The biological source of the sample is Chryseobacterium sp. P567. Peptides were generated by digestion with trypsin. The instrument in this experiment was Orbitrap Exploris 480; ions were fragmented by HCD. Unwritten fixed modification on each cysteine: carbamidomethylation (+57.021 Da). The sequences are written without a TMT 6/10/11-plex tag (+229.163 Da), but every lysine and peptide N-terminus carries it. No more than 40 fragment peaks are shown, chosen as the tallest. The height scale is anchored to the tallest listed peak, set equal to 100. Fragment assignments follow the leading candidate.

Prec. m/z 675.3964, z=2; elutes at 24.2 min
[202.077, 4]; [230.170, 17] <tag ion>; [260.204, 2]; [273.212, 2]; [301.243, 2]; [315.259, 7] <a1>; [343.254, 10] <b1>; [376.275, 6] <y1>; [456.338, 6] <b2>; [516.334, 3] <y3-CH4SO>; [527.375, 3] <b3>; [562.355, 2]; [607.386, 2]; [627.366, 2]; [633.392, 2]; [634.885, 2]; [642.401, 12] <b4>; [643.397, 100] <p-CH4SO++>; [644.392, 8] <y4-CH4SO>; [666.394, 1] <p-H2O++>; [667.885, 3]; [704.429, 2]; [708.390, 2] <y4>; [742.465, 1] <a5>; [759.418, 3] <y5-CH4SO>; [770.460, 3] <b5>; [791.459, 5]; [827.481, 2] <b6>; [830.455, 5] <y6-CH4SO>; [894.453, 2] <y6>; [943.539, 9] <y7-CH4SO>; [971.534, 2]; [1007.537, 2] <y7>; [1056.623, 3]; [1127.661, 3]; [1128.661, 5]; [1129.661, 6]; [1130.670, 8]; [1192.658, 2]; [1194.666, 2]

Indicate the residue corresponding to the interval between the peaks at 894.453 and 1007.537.
The gap is 113.084, which matches leucine or isoleucine (L/I), residue mass 113.084.

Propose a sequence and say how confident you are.
ILADQGM(ox)K (almost certain, 99%)

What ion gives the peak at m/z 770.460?
Assignment for m/z 770.460: b5, i.e. the first 5 residues (ILADQ), charge 1+.

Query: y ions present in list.
y1, y4, y6 and y7.

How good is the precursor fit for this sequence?
Taking 675.3968 as the calculated m/z, the error equals -0.6 ppm.

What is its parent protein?
GNAT family N-acetyltransferase (EG352_00190, A0AAD0YS47, Chryseobacterium indologenes), residues 378 to 385 (other genes whose proteins hold it: 5).